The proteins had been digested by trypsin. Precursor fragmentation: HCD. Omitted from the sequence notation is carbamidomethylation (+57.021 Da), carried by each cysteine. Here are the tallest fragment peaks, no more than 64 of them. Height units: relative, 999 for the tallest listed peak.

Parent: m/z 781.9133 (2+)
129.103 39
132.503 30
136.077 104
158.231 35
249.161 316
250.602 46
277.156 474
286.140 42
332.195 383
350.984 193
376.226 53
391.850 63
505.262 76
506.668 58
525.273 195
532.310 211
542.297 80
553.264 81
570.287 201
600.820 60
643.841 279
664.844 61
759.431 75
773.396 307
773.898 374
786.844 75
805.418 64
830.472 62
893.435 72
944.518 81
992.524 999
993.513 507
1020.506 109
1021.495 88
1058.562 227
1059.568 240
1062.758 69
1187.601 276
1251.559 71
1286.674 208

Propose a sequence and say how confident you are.
YLVENNANISIANK
Est. probability: 99%

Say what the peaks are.
277.156,b2
332.195,y3
773.898,precursor-NH3(2+) 13C
249.161,a2
773.396,precursor-NH3(2+)
643.841,y12(2+)
1187.601,y11
1059.568,y10 13C
1058.562,y10
532.310,y5
1286.674,y12
136.077,Imm-Y
944.518,y9
505.262,b4
759.431,y7
830.472,y8
376.226,b3
129.103,y1-H2O

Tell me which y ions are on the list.
y3, y5, y7, y8, y9, y10, y11 and y12.